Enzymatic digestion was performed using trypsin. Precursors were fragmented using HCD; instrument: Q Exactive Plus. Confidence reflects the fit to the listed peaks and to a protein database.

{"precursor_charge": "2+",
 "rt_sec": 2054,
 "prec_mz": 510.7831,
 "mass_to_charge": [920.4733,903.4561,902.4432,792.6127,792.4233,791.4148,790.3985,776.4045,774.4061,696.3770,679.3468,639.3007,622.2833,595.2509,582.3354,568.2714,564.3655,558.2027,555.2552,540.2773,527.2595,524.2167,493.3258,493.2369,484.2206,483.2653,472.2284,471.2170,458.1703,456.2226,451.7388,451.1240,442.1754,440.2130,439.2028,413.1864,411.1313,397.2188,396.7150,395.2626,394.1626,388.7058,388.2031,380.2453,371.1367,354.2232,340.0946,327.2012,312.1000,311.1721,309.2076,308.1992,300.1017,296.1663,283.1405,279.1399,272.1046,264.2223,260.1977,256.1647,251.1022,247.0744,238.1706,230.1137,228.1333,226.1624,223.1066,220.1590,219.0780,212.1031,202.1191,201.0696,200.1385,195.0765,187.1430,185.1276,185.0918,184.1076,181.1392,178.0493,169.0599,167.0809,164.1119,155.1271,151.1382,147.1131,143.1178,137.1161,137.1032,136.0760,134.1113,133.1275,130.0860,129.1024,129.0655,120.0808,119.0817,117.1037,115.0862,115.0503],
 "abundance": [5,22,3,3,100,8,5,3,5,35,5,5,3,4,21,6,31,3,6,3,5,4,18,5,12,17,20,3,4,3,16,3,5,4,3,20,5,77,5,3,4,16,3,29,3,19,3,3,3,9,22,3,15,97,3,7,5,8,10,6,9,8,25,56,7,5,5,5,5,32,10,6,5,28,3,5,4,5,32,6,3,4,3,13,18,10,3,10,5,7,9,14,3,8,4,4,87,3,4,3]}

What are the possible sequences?
GGIPNVEGAAK(+8.01)
Confidence in the match: 99%
Competing matches: none found

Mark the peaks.
397.2188,y8 2+
696.3770,y7
582.3354,y6
354.2232,y4
483.2653,y5
388.7058,y8-NH3 2+
155.1271,y1
137.1161,y1-H2O
228.1333,b3
679.3468,y7-NH3
200.1385,a3
226.1624,y2
115.0503,b2
776.4045,y8-NH3

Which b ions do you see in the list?
b2 and b3.

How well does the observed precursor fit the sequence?
Using the theoretical m/z of 510.7818, one obtains an error of +2.5 ppm.

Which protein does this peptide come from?
Guanine nucleotide-binding protein-like 3 (GNL3, Q9BVP2), residues 378 to 388.

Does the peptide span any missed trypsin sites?
None present.